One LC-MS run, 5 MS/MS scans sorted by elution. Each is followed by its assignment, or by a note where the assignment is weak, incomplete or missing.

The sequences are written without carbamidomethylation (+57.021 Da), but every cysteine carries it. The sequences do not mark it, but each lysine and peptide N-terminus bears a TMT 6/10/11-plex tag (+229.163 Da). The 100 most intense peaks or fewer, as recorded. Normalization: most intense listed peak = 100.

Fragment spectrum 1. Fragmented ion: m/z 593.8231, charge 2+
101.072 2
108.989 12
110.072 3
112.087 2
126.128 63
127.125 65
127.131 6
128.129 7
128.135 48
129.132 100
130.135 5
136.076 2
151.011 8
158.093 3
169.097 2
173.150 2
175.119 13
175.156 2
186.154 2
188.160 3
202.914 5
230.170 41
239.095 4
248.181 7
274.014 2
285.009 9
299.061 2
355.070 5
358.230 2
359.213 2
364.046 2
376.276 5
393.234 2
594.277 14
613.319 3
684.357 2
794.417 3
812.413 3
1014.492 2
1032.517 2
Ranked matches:
  YYGAQTVR | probable
Monoisotopic mass: 1185.6345 Da | Mass error: -2.4 ppm | Explained intensity: 79% | Backbone bonds with an ion: 5 of 7 | Species: Danio rerio
Peaks accounted for: 129.132 [reporter], 127.125 [reporter], 126.128 [reporter], 128.135 [reporter], 230.170 [cleaved tag], 175.119 [y(1)], 128.129 [reporter], 127.131 [reporter], 130.135 [reporter], 812.413 [b(5)], 158.093 [y(1)-NH3], 794.417 [y(7)], 613.319 [b(3)], 393.234 [b(1)], 112.087 [R-NH3 immonium], 136.076 [Y immonium], 684.357 [b(4)], 101.072 [Q immonium]

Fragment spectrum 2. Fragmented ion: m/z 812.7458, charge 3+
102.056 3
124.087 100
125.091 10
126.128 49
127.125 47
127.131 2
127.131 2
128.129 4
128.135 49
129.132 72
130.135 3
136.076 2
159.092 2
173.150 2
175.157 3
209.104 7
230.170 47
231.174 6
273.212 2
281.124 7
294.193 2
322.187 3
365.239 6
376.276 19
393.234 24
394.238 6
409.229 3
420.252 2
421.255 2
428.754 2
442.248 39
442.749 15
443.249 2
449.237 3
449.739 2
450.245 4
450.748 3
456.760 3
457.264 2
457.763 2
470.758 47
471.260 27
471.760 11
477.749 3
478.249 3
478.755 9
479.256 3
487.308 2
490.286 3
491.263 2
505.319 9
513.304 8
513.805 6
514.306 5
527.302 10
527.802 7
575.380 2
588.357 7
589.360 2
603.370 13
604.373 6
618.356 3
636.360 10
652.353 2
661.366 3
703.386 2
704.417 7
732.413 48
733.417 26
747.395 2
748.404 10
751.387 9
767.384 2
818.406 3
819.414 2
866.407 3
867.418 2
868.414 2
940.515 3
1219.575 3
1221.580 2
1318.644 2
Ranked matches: unknown

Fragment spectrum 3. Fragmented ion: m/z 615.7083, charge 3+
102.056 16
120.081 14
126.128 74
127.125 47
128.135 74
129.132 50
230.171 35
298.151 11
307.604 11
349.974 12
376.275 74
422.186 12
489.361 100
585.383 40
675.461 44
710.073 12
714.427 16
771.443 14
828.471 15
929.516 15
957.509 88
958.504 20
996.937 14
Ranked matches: no reliable match
A peptide near this m/z would explain some peaks: ELLEGGELVSVLK/3 at m/z 615.37, with 376.275 [y(1)], 489.361 [y(2)], 585.383 [b(3)], 675.461 [y(4)], 714.427 [b(4)], 771.443 [b(5)], 828.471 [b(6)], 957.509 [b(7)]

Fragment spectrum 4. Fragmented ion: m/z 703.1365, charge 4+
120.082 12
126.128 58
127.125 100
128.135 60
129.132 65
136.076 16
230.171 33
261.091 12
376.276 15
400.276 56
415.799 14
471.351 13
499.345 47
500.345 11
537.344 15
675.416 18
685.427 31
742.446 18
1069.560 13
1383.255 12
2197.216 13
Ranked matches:
  GIVWGEDTLMEYLENPKK | probable
Monoisotopic mass: 2808.5340 Da | Mass error: -6.1 ppm | Explained intensity: 94% | Backbone bonds with an ion: 8 of 17 | Species: Danio rerio
Peaks accounted for: 127.125 [reporter], 129.132 [reporter], 128.135 [reporter], 126.128 [reporter], 400.276 [b(2)], 499.345 [b(3)], 230.171 [cleaved tag], 685.427 [b(4)], 742.446 [b(5)], 675.416 [y(7)++], 136.076 [Y immonium], 376.276 [y(1)], 537.344 [y(5)++], 415.799 [y(3)++], 1069.560 [b(8)-H2O], 471.351 [a(3)], 261.091 [internal ME], 500.345 [b(3) iso1]

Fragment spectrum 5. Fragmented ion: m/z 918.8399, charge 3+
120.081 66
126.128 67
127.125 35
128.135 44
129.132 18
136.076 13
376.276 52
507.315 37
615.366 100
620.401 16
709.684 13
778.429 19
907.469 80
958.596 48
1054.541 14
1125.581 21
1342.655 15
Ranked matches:
  GSLQYEFASEILQTPIQLMK | possible
  GSLQYEFASEILQTPLQLMK | possible
Mass alone cannot separate the I and L versions.
Peaks accounted for for the leading candidate: 615.366 [b(4)], 907.469 [b(6)], 126.128 [reporter], 120.081 [F immonium], 376.276 [y(1)], 958.596 [y(6)], 128.135 [reporter], 507.315 [y(2)], 127.125 [reporter], 1125.581 [b(8)], 778.429 [b(5)], 129.132 [reporter], 620.401 [y(3)], 1054.541 [b(7)], 136.076 [Y immonium]

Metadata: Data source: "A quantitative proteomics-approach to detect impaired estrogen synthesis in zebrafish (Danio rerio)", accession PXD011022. Sample species: Danio rerio. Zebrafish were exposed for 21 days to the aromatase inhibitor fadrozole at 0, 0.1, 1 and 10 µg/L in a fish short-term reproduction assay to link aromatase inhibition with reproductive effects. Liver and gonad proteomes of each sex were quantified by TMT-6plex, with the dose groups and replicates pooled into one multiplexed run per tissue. Experimental condition: material: testis; time: 21 days exposure. The proteins underwent trypsin digestion. Instrument = Q Exactive.